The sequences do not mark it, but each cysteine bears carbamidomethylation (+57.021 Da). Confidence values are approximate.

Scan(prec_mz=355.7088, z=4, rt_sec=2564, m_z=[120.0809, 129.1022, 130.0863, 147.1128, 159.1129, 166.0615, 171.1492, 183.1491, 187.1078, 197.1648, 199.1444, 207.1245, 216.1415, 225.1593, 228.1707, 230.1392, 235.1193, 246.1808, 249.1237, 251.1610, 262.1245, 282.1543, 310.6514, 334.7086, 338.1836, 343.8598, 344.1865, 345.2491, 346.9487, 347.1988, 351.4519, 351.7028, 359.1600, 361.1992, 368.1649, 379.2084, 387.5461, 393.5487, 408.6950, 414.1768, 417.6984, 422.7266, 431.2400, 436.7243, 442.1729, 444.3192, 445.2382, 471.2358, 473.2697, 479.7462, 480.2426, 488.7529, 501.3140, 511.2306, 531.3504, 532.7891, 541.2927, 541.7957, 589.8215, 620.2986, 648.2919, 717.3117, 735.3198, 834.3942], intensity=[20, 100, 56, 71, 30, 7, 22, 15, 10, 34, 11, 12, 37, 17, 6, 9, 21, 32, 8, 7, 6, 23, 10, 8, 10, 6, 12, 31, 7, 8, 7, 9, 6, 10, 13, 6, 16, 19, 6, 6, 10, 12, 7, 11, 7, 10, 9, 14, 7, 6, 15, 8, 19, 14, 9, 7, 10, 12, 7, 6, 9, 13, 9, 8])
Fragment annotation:
ion	m/z
Imm-F	120.0809
y1-H2O	129.1022
y1-NH3	130.0863
y1	147.1128
b2-NH3	225.1593
y2-H2O	228.1707
b4-NH3²⁺	230.1392
y2	246.1808
y6²⁺	334.7086
y3	345.2491
precursor-NH3⁴⁺	351.4519
precursor-NH3⁴⁺ iso1	351.7028
y9³⁺	361.1992
y10³⁺	393.5487
int HFE	414.1768
y11³⁺	431.2400
b7-NH3²⁺	436.7243
y4	444.3192
b7²⁺	445.2382
b8-H2O²⁺	479.7462
b8-NH3²⁺	480.2426
b8²⁺	488.7529
int PHFE	511.2306
y5	531.3504
y9²⁺	541.2927
y9²⁺ iso1	541.7957
y10²⁺	589.8215
int PHFEH	648.2919
int PHFEHS	735.3198
Match: KIPHFEHSVVVK [99%]
Precursor error: +1.9 ppm
Share of listed intensity explained: 55%
Backbone bonds with an ion: 9 of 11
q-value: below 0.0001
Protein match: Uncharacterized protein LOC113501131 (LOC113501131, A0A7E5WC35)
Residues: 377-388
Species: Trichoplusia ni
Observed mass: 1418.806 Da
Order taken from the database: H4-E6

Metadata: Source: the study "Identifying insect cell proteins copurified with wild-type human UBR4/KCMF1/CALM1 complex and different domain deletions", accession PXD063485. In terms of species, the sample is from Trichoplusia ni. The sample: strain: High Five cells; material: purified recombinant human UBR4/KCMF1/CALM1 complex with copurified insect proteins; extract: HisTrap affinity and size-exclusion purification. The protease used was trypsin. Measured on Orbitrap Exploris 480 (HCD).